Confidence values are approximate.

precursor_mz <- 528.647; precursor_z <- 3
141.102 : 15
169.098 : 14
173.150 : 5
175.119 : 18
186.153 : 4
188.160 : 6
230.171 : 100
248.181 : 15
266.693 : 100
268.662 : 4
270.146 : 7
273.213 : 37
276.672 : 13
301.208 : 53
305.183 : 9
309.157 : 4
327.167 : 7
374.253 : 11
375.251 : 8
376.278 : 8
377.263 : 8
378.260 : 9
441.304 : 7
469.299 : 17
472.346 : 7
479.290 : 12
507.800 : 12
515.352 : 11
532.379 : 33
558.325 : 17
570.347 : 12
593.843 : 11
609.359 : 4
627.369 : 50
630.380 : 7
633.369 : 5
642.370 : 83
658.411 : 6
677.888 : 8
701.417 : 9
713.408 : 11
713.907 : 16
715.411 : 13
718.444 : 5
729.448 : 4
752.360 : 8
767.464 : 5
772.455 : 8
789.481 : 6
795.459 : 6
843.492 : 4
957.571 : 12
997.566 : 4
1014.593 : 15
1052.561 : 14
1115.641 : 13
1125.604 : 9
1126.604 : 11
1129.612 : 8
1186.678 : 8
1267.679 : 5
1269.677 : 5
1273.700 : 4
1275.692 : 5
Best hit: (+229.16)-APATGPAAADK(+229.16)R 99%
Calculated monoisotopic mass: 1582.9197 Da; Explained intensity: 77%; Cleavages seen: 9 of 11; Protein's organism: Rattus norvegicus
Assigned peaks:
175.119 y1
532.379 y2
266.693 y2^2
718.444 y4
789.481 y5
957.571 y7
479.290 y7^2
1014.593 y8
507.800 y8^2
1115.641 y9
558.325 y9^2
1186.678 y10
593.843 y10^2
642.370 y11^2
301.208 b1
469.299 b3
570.347 b4
627.369 b5
795.459 b7
1052.561 b10
515.352 y2-NH3
630.380 y3-NH3
701.417 y4-NH3
772.455 y5-NH3
843.492 y6-NH3
997.566 y8-NH3
633.369 y11-H2O^2
609.359 b5-H2O
273.213 a1
441.304 a3
767.464 a7
141.102 internal-PA-CO
169.098 internal-PA
270.146 internal-PAT
327.167 internal-PATG
230.171 intact tag

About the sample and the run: The biological material was derived from Rattus norvegicus. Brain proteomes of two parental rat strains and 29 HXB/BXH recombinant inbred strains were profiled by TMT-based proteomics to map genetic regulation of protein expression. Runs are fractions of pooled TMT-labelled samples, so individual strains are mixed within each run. Experimental condition: material: whole brain. Cleavage enzyme: trypsin. The spectra come from Orbitrap Fusion, and fragmentation was by HCD.